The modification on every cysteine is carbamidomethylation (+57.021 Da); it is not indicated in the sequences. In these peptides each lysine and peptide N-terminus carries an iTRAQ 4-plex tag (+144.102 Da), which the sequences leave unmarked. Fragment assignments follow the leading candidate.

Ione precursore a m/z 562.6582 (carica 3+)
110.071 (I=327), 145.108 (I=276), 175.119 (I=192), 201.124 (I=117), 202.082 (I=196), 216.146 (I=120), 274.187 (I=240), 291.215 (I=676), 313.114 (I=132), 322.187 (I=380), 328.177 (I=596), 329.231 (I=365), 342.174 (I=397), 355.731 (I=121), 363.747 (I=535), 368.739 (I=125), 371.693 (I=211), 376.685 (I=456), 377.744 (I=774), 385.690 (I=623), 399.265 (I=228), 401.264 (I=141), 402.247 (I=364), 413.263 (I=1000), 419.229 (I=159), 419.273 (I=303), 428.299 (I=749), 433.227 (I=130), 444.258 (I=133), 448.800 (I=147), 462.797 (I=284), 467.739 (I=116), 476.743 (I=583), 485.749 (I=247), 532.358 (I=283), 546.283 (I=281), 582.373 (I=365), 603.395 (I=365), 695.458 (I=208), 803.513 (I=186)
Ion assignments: {"291.215": "y1", "419.273": "y2", "532.358": "y3", "603.395": "y4", "803.513": "y6", "546.283": "b3", "342.174": "b4 2+", "385.690": "b5 2+", "485.749": "b7 2+", "274.187": "y1-NH3", "401.264": "y2-H2O", "402.247": "y2-NH3", "376.685": "b5-H2O 2+", "433.227": "b6-H2O 2+", "476.743": "b7-H2O 2+", "201.124": "int. SL", "110.071": "Imm-H", "145.108": "whole tag"}
Leading candidate: LCQHSLSLAIQK, almost certain, 99%
Mods: only the fixed ones
Calculated monoisotopic mass: 1684.9538 Da
Precursor mass error: -0.6 ppm
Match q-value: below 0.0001
Observed mass: 1684.953 Da

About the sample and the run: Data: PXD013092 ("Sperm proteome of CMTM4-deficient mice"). Organism of origin: Mus musculus. The sample: material: sperm; itraq mix: Cmtm4 knockout and wild type. Proteins were digested with trypsin. Run on Q Exactive.